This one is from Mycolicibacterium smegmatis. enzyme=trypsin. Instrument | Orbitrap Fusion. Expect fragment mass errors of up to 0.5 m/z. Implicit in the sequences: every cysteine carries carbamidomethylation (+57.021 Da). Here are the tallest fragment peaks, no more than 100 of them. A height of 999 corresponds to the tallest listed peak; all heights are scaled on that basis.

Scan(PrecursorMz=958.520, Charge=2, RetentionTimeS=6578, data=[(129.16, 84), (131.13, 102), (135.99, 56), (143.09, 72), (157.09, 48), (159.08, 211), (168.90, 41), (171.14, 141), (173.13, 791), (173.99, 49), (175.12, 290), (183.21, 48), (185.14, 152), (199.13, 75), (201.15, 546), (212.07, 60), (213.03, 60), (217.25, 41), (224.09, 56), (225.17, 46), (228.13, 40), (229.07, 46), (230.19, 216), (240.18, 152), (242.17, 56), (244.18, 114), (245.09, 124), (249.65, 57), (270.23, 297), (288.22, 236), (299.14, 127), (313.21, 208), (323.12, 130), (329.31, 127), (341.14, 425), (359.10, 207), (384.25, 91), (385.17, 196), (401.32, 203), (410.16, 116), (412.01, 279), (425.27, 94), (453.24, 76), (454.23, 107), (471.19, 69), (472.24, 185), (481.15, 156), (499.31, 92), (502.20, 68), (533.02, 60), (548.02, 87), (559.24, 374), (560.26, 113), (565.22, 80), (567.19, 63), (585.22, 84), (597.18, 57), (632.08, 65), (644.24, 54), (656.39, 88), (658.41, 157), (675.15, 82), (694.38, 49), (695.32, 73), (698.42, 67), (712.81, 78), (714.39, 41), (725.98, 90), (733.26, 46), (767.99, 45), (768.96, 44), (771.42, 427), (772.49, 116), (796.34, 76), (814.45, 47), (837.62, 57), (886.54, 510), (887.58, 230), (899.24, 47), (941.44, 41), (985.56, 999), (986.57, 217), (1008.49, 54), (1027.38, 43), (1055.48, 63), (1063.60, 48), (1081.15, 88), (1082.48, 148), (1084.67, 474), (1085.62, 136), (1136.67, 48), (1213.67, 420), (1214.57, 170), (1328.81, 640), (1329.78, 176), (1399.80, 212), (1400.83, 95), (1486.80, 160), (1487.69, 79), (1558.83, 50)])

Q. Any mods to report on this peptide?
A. No reportable modification.

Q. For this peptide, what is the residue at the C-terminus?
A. R (arginine).

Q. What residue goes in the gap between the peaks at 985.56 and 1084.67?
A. Between the peaks lies a gap of 99.11, matching valine (V), for which the residue mass is 99.07.

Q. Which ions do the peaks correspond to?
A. 175.12 = y1 +R, 401.32 = y3 +LI, 472.24 = y4 +A, 559.24 = y5 +S, 658.41 = y6 +V, 771.42 = y7 +L, 886.54 = y8 +D, 985.56 = y9 +V, 1084.67 = y10 +V, 1213.67 = y11 +E, 1328.81 = y12 +D, 1399.80 = y13 +A, 1486.80 = y14 +S, 201.15 = b2 +TV, 359.10 = b4 +SA, 157.09 = y1-18, 384.25 = y3-17, 454.23 = y4-18, 183.21 = b2-18, 341.14 = b4-18, 499.31 = b6-18, 814.45 = b9-18, 173.13 = a2, 270.23 = y2-18 or b3-18, 288.22 = y2 or b3, 772.49 = y7+i, 887.58 = y8+i, 986.57 = y9+i, 1085.62 = y10+i, 1214.57 = y11+i, 1329.78 = y12+i, 1400.83 = y13+i, 1487.69 = y14+i

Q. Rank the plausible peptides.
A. TVSAASADEVVDLVSALIR (confident, 99%)

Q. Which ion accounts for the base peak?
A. Ion: y9. m/z: 985.56. Corresponds to the last 9 residues (VDLVSALIR), charge 1+.

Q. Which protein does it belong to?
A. Peptidase M20 (MSMEG_4200, A0QZZ1), residues 2 to 20.